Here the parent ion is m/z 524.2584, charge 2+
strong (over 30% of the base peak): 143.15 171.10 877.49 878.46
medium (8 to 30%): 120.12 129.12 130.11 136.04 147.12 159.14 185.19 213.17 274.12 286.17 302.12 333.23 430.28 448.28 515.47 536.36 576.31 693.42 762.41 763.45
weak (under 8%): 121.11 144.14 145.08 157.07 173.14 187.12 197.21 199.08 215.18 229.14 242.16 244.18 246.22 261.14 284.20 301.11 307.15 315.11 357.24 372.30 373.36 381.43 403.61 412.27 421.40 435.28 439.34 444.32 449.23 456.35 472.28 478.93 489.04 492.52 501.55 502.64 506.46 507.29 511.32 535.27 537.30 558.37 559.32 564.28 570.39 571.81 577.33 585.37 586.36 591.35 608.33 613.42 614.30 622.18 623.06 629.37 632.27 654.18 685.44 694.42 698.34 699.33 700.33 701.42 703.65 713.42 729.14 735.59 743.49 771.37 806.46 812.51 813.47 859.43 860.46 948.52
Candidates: {"GLDWQDSVK": "confident"}
Formula: C46H70N12O16
Calculated monoisotopic mass: 1046.5033 Da
Precursor error: -1.0 ppm
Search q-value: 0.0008
Organism: Ruminiclostridium cellulolyticum
Measured neutral mass: 1046.502 Da
Residues the ladder does not order: G1-L2
Identified fragments:
y(1) 147.12
y(2) 246.22
y(3) 333.23
y(4) 448.28
y(5) 576.31
y(6) 762.41
y(7) 877.49
b(2) 171.10
b(3) 286.17
b(4) 472.28
y(1)-H2O 129.12
y(2)-NH3 229.14
y(5)-H2O 558.37
y(5)-NH3 559.32
y(7)-H2O 859.43
b(6)-NH3 698.34
a(2) 143.15
y(4)-H2O or y(7)-H2O(2+) 430.28
precursor-H2O(2+) 515.47
imm(W) 159.14
y(4) M+1 449.23
y(5) M+1 577.33
y(6) M+1 763.45
y(7) M+1 878.46

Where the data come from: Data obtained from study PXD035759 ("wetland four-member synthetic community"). Recorded for this sample: organism: Ruminiclostridium cellulolyticum + Desulfovibrio vulgaris + Methanospirillum hungatei + Methanosaeta concilii; strain: H10 + Hildenborough + JF-1 + GP6; material: cells (quad-culture cell pellet); medium: modified VM medium with 10 g/L cellulose. Enzymatic digestion was performed using trypsin. The mass spectrometer used was LTQ Orbitrap Elite, with HCD as the fragmentation method. Low-resolution MS/MS; allow 0.5 m/z on fragment masses.